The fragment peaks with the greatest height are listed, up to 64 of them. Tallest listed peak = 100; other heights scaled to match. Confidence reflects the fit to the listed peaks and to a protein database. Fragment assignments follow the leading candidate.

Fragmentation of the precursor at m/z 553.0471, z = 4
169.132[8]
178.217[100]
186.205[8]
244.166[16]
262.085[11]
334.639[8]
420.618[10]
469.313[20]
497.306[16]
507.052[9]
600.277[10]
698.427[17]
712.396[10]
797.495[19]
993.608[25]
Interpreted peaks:
y2 +PK	244.166
y4 +PK	469.313
y6 +TQ	698.427
y7 +V	797.495
y9 +PV	993.608
y9++	497.306
b5	712.396
b9-NH3++	600.277
internal-TC[Carbamidomethyl]	262.085
Likeliest peptide: IK[GG]ELNNTC[Carbamidomethyl]EPVVTQPKPK - 90%
PTMs: a diglycine remnant of ubiquitin on K2 and carbamidomethylation on C8; Calculated mass: 2208.1573 Da; Error: +0.9 ppm; Intensity explained: 50%; Observed mass: 2208.159 Da; Order taken from the database: I1-N5, N6-E9, P10-V11, T13-Q14, P15-K16, P17-K18

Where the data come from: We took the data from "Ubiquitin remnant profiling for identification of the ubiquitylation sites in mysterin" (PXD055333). Species of origin: Homo sapiens. Sample conditions: strain: HEK293T; material: cells; genotype: mysterin RING finger mutant (H4014N) overexpression; extract: K-ε-GG ubiquitin remnant peptide enrichment. The protease here was trypsin. Setup: Orbitrap Fusion Lumos, HCD.